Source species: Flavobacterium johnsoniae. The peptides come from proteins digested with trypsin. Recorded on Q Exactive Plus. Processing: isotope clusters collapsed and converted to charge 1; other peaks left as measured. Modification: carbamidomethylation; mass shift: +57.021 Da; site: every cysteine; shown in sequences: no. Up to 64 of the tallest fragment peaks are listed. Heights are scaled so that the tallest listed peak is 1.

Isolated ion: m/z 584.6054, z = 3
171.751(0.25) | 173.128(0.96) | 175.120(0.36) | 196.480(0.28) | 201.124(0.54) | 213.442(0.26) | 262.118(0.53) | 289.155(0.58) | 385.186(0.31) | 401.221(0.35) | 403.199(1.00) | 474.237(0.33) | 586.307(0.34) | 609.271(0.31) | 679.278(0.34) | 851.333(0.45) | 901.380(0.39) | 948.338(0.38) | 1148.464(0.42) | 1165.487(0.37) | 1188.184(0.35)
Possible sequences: {"[Formyl]-IFNAISLNGDNM[Oxidation]NER": "85%"}
Mods: formylation on the N-terminus and oxidation on M12
Mass error: -0.0 ppm
Share of listed intensity explained: 76%
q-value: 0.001
Protein match: Conserved repeat domain protein (Fjoh_3952, A5FCV7)
Position in protein: 3095-3109
Species: Flavobacterium johnsoniae
Precursor neutral mass: 1750.794 Da
Stretches of unproven order: I1-F2, S6-N8, G9-D10, N11-E14
Fragment annotation:
* 175.120 = y1
* 679.278 = y5
* 851.333 = y7
* 1165.487 = y10
* 289.155 = b2
* 403.199 = b3
* 474.237 = b4
* 901.380 = y8-CH4SO
* 948.338 = y8-NH3
* 1148.464 = y10-NH3
* 385.186 = b3-H2O
* 173.128 = internal IS-CO
* 201.124 = internal IS
* 262.118 = internal FN